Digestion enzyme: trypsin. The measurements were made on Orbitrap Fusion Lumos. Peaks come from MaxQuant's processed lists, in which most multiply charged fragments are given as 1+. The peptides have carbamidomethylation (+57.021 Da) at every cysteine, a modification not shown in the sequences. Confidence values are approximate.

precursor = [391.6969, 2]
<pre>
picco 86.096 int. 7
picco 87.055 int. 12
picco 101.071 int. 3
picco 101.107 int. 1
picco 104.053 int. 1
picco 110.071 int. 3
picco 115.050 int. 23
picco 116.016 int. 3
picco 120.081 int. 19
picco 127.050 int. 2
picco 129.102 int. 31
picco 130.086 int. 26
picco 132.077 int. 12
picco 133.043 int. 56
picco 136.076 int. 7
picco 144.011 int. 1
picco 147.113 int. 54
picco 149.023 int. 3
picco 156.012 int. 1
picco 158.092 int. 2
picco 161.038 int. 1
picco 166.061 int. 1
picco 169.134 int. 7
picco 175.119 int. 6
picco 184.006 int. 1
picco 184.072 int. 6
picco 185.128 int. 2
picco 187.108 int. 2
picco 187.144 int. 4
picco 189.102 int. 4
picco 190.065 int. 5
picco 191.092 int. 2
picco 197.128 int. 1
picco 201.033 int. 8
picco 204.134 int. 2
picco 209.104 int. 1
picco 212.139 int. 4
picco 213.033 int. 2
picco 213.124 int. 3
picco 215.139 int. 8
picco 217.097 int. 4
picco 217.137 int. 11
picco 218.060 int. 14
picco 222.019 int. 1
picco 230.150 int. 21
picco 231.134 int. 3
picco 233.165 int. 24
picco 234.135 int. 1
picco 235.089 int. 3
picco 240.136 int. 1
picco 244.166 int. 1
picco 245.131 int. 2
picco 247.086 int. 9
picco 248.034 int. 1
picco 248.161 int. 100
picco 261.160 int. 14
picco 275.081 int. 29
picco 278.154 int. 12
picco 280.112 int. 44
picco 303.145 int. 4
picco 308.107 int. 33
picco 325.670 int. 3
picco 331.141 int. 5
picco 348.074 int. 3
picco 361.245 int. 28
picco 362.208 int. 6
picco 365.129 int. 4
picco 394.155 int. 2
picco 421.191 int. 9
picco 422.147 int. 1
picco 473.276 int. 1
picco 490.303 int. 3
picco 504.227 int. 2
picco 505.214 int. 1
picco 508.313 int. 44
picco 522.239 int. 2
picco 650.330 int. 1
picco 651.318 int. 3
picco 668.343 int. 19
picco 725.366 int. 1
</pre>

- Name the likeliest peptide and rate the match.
  GGCFITK
Confidence in the match: 99%
Other contenders: nothing close

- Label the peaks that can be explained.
  86.096 = L/I immonium, 87.055 = a2+, 101.107 = K immonium, 115.050 = b2+, 120.081 = F immonium, 129.102 = y1-H2O+, 130.086 = y1-NH3+, 133.043 = C(cam) immonium, 147.113 = y1+, 187.144 = internal-IT-CO, 190.065 = internal-GC-CO, 197.128 = internal-IT-H2O, 215.139 = internal-IT, 218.060 = internal-GC, 230.150 = y2-H2O+, 231.134 = y2-NH3+, 233.165 = internal-FI-CO, 247.086 = a3+, 248.161 = y2+, 261.160 = internal-FI, 275.081 = b3+, 280.112 = internal-CF-CO, 308.107 = internal-CF, 325.670 = y5-H2O++, 361.245 = y3+, 362.208 = internal-FIT, 365.129 = internal-GCF, 394.155 = a4+, 421.191 = internal-CFI, 422.147 = b4+, 490.303 = y4-H2O+, 508.313 = y4+, 522.239 = internal-CFIT, 650.330 = y5-H2O+, 651.318 = y5-NH3+, 668.343 = y5+, 725.366 = y6+